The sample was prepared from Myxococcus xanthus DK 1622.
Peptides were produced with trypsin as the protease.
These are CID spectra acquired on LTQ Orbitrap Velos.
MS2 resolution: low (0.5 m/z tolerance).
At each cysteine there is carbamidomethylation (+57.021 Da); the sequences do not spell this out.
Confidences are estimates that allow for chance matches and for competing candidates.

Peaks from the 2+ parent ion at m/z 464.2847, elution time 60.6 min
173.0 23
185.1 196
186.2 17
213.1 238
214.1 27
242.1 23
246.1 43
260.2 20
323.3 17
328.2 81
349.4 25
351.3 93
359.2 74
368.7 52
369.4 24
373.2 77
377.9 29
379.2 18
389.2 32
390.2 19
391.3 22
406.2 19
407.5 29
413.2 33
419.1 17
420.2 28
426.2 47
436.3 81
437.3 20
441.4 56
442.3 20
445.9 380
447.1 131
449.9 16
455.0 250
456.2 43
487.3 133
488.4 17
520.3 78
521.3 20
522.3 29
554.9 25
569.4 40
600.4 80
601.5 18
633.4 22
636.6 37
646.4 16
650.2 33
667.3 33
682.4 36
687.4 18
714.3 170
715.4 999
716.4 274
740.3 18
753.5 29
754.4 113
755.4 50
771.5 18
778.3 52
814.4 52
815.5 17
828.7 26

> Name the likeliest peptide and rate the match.
IVDLQLAR
ID confidence: 99%

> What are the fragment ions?
* 185.1 = a2
* 213.1 = b2
* 246.1 = y2
* 328.2 = b3
* 359.2 = y3
* 441.4 = b4
* 442.3 = b4 M+1
* 455.0 = prec-H2O++
* 487.3 = y4
* 488.4 = y4 M+1
* 569.4 = b5
* 600.4 = y5
* 601.5 = y5 M+1
* 682.4 = b6
* 715.4 = y6
* 716.4 = y6 M+1
* 753.5 = b7
* 814.4 = y7
* 815.5 = y7 M+1

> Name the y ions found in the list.
y2, y3, y4, y5, y6 and y7.

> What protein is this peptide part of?
Chaperone protein ClpB (clpB, A0A7Y4IJ11), residues 778 to 785.